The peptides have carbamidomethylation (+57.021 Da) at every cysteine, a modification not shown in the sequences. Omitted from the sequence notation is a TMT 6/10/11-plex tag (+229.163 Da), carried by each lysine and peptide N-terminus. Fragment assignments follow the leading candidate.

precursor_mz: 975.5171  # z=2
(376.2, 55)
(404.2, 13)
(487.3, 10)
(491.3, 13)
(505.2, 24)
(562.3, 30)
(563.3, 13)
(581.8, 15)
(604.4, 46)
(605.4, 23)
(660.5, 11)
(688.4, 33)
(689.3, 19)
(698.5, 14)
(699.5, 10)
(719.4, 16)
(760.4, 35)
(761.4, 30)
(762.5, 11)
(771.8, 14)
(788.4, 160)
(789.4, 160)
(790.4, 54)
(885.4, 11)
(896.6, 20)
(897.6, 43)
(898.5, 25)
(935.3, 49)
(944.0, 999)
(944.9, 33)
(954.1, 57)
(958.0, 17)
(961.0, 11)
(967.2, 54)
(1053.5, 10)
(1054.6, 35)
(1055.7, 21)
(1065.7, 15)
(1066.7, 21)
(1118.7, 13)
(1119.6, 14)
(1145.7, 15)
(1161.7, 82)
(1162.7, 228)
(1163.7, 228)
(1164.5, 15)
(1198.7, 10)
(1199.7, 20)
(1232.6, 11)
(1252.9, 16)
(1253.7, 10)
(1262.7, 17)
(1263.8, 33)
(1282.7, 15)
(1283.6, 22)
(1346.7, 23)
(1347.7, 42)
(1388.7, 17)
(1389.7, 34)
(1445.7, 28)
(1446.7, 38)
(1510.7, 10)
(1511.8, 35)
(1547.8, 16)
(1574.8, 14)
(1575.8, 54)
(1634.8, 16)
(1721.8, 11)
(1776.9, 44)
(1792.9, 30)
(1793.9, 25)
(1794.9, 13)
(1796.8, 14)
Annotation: 376.2 -> y1 +K; 604.4 -> y3 +ID; 688.4 -> b4; 1346.7 -> b10; 1445.7 -> y11-H2O; 1446.7 -> y11-NH3; 605.4 -> y3 iso1; 689.3 -> b4 iso1
Candidate: EQSNPSM[Oxidation]VLDIDK, good
PTMs: oxidation on M7
Precursor error: +0.8 ppm
Intensity explained: 8%
Bonds covered: 3 of 12
Protein match: Rho-associated protein kinase 1 (ROCK1, Q13464)
Residues: 1160-1172
Species: Homo sapiens
Measured neutral mass: 1949.020 Da

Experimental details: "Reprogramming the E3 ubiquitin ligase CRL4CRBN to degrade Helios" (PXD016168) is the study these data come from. This one is from Homo sapiens. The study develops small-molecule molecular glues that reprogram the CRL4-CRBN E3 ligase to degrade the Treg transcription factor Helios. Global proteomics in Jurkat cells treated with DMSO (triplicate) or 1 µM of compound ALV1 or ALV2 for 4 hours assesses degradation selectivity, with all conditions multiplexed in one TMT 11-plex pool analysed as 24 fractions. Recorded for this sample: run type: fraction series; strain: Jurkat; material: cells; health: T-cell acute lymphoblastic leukemia cell line; time: 4 hours; tmt channels: vehicle (DMSO) x3, ALV1 1 µM, ALV2 1 µM; fraction: 7. The proteins had been digested by trypsin. Instrument used: Orbitrap Fusion Lumos. Fragmentation used: CID. Low-resolution MS/MS; allow 0.5 m/z on fragment masses.